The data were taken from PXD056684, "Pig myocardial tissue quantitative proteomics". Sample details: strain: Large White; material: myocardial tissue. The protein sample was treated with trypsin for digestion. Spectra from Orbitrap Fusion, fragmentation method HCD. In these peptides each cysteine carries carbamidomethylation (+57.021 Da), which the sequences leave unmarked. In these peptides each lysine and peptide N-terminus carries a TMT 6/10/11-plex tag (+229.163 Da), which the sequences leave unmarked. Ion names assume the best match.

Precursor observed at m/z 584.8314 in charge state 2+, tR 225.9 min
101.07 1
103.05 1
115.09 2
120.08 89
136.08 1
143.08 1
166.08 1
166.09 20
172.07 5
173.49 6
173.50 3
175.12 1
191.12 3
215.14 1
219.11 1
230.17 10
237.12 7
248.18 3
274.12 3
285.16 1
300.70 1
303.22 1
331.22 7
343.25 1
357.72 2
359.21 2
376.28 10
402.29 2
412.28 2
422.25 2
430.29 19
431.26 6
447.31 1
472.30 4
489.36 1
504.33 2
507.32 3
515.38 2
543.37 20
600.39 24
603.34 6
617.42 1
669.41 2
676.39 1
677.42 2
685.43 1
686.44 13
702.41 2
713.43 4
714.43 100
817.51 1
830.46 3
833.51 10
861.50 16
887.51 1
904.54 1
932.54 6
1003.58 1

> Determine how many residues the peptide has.
The peptide is 9 residues long.

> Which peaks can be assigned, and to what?
- y1, 166.09
- y2, 237.12
- b1, 331.22
- b2, 430.29
- b3, 543.37
- b4, 600.39
- b5, 714.43
- b6, 861.50
- b7, 932.54
- b8, 1003.58
- y2-H2O, 219.11
- b2-H2O, 412.28
- a1, 303.22
- a2, 402.29
- a3, 515.38
- a5, 686.44
- a6, 833.51
- a7, 904.54
- internal AA-CO, 115.09
- internal AA, 143.08
- internal GN, 172.07
- internal LGN, 285.16
- F immonium, 120.08
- cleaved tag, 230.17

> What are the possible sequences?
TVLGNFAAF [very strong]